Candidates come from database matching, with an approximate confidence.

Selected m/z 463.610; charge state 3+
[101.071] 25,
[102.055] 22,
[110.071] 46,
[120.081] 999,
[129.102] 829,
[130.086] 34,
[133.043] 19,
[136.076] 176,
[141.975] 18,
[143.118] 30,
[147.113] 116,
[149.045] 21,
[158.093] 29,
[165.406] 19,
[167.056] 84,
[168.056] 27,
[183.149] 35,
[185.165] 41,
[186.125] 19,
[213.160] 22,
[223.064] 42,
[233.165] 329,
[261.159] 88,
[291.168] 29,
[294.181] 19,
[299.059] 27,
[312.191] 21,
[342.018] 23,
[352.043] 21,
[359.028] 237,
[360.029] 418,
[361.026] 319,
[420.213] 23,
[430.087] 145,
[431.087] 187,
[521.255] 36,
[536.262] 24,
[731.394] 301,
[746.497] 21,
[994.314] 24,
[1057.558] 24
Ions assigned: 120.081 F immonium, 129.102 y(1)-18, 233.165 a(2), 731.394 y(7), 147.113 y(1), 261.159 b(2), 521.255 y(5), 130.086 y(1)-17, 291.168 y(3), 420.213 y(4), 102.055 E immonium, 312.191 internal-PLT, 294.181 internal-PLT-18
Top hit: FLVGLKPLTEGSK - firm, 99%
Elemental formula: C65H109N15O18; Theoretical neutral mass: 1387.8075 Da; Share of listed intensity explained: 57%; Bonds covered: 6 of 12; Residues the ladder does not order: F1-L2, V3-K6, P7-L8, G11-S12

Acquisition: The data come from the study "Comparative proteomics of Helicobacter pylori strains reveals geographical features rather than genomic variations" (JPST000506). Conditions of this sample: organism: Helicobacter pylori. The peptides result from digestion with trypsin.